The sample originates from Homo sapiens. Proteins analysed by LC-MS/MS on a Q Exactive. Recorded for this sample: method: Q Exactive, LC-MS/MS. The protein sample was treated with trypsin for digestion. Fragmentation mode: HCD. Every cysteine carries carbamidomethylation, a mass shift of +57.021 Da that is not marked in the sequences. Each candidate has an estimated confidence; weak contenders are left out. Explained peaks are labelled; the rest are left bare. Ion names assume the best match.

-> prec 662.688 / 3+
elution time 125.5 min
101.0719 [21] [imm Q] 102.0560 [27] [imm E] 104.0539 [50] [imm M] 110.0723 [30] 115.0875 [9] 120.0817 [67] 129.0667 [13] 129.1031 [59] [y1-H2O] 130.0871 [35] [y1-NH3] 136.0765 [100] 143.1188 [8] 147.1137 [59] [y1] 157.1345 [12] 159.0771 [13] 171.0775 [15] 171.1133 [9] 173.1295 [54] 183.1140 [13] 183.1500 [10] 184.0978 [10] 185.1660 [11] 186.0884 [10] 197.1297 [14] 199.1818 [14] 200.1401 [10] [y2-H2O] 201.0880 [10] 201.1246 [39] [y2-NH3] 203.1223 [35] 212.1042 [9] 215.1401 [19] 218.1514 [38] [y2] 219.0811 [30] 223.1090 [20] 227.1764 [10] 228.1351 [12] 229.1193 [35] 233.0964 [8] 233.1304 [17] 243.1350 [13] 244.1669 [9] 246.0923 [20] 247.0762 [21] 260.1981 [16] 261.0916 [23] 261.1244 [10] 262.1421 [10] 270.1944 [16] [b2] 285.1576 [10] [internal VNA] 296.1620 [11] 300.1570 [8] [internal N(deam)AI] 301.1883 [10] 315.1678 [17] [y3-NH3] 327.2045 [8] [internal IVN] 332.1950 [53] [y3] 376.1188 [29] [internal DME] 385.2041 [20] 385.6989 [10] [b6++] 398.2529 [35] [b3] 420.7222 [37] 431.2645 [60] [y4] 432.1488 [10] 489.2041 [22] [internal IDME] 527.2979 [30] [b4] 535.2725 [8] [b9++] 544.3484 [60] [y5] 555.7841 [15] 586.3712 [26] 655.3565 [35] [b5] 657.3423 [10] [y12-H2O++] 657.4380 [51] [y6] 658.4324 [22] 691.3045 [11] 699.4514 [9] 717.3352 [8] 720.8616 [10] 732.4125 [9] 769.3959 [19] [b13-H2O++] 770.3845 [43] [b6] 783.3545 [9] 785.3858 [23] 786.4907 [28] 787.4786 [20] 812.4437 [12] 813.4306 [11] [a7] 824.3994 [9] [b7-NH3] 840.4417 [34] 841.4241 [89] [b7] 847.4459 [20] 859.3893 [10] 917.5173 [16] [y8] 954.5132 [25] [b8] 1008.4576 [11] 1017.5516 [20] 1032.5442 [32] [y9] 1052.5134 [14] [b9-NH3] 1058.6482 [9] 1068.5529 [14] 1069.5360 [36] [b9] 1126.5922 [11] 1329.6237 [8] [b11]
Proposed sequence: RLQEQN(deam)AIDMEIIVNAK
Confidence: confident
Alternative assignments: none
Formula: C84H144N24O29S
Theoretical neutral mass: 1985.0252 Da
Protein: UTP--glucose-1-phosphate uridylyltransferase (UGP2, Q16851)
Taxon: Homo sapiens
Precursor neutral mass: 1985.042 Da
Residues the ladder does not order: R1-L2, M10-E11